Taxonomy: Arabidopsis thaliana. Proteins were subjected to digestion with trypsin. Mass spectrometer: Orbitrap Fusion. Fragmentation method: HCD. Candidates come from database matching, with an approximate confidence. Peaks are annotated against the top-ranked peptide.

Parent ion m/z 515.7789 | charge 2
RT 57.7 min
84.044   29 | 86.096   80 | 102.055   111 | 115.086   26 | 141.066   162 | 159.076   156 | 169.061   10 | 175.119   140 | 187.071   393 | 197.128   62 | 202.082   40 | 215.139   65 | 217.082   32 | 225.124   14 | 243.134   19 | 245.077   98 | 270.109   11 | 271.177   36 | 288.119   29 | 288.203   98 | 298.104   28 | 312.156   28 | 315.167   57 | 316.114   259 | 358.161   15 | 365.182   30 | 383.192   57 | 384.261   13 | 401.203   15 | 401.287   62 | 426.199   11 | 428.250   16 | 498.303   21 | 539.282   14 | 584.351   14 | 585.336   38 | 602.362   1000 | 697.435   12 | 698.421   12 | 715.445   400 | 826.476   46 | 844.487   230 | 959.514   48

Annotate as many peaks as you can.
175.119 -> y1 +R, 288.203 -> y2 +I, 401.287 -> y3 +I, 602.362 -> y5 +SN, 715.445 -> y6 +I, 844.487 -> y7 +E, 959.514 -> y8 +D, 187.071 -> b2 +AD, 316.114 -> b3 +E, 271.177 -> y2-NH3, 384.261 -> y3-NH3, 498.303 -> y4-NH3, 584.351 -> y5-H2O, 585.336 -> y5-NH3, 697.435 -> y6-H2O, 698.421 -> y6-NH3, 826.476 -> y7-H2O, 169.061 -> b2-H2O, 298.104 -> b3-H2O, 159.076 -> a2, 288.119 -> a3, 202.082 -> int(SN), 215.139 -> int(EI-CO), 217.082 -> int(DE-CO), 225.124 -> int(EI-H2O), 243.134 -> int(EI), 245.077 -> int(DE), 315.167 -> int(ISN), 358.161 -> int(DEI), 428.250 -> int(ISNI), 84.044 -> immonium E-H2O, 86.096 -> immonium L/I, 102.055 -> immonium E

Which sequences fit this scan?
ADEISNIIR
Estimated confidence: 0.99

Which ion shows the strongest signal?
At m/z 602.362 the ion is y5, which denotes the last 5 residues (SNIIR), charge 1+.